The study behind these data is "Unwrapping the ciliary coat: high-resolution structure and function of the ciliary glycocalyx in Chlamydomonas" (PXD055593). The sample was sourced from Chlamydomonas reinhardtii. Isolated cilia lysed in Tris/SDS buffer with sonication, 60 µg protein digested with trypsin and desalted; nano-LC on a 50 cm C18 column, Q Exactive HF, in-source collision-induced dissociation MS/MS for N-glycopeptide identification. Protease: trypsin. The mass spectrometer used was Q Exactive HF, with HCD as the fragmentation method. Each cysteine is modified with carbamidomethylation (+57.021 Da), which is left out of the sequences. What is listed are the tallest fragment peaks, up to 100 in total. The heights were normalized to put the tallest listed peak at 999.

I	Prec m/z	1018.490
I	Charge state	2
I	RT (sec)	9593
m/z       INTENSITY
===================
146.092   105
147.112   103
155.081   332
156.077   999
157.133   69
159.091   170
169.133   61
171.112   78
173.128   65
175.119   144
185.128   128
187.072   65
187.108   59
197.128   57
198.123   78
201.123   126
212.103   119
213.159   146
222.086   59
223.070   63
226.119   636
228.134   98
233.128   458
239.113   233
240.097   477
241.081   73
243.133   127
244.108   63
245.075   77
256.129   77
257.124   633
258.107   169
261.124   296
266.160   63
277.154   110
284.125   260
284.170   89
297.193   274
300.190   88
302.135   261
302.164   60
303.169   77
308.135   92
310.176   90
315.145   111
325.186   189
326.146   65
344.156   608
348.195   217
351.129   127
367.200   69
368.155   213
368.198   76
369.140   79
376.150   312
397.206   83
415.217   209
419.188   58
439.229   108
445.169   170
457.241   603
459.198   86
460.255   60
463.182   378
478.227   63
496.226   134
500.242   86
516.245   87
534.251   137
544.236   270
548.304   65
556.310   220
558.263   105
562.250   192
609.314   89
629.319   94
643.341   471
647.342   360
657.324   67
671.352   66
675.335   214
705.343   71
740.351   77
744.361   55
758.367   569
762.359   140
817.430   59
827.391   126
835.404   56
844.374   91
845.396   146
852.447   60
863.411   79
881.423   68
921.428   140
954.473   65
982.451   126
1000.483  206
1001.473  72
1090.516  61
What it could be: {"PGAVYTLDEFVSEQSEHK": "55%"}
Observed mass: 2034.965 Da
Peak annotations: 226.119 [b3], 155.081 [b2], 297.193 [a4], 325.186 [b4], 147.112 [y1], 844.374 [y7], 284.170 [y2], 500.242 [y4], 198.123 [a3], 266.160 [y2-H2O], 1090.516 [y9]